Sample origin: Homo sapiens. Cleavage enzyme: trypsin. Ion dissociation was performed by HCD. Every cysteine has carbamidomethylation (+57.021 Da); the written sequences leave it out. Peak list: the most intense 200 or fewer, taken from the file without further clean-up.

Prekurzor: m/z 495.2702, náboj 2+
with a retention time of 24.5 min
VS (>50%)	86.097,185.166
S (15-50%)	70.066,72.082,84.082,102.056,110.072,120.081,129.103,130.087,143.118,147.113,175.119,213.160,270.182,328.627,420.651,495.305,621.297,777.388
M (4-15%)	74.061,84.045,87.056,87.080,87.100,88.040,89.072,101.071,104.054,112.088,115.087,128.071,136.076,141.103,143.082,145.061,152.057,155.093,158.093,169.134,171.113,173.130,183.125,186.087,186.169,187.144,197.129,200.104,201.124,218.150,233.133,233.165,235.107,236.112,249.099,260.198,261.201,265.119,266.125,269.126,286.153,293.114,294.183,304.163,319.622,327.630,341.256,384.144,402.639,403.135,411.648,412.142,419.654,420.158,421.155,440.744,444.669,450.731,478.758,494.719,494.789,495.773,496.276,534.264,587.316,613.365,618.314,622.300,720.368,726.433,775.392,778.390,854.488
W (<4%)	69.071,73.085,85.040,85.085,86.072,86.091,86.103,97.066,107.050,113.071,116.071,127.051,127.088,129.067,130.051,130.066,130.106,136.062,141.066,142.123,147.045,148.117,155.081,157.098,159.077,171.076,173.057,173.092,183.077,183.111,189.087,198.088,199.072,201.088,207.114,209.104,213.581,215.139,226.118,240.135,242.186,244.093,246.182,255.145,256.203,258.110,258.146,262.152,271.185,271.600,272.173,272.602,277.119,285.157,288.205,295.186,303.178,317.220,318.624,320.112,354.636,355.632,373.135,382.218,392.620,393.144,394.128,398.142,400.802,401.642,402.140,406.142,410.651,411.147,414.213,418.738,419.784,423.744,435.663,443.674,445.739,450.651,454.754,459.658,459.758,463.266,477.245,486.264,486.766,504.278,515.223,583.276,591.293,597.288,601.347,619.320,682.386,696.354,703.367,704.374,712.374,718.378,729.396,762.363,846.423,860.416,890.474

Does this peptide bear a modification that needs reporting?
No, none.

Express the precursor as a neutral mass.
988.526 Da, from (m/z − 1.00728) × 2.

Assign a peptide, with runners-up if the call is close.
VLGVSGSQSR (0.98)

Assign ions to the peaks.
72.082 imm. V, 73.085 imm. V isotope, 84.045 imm. Q-NH3, 86.097 imm. L/I, 101.071 imm. Q, 112.088 imm. R-NH3, 158.093 y1-NH3, 175.119 y1, 185.166 a2, 186.169 a2 isotope, 213.160 b2, 242.186 a3, 262.152 y2, 270.182 b3, 271.185 b3 isotope, 445.739 y9²⁺, 477.245 y4, 486.264 precursor-H2O²⁺, 486.766 precursor-H2O²⁺ isotope, 534.264 y5, 621.297 y6, 622.300 y6 isotope, 720.368 y7, 777.388 y8, 778.390 y8 isotope, 890.474 y9

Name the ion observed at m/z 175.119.
m/z 175.119 = y1; the last residue (R), charge 1+.

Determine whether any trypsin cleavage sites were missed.
Zero missed sites.

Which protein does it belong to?
Cytosolic phospholipase A2 (PLA2G4A, P47712), residues 404 to 413.

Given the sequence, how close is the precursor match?
We calculate m/z 495.2724, so the error is -4.4 ppm.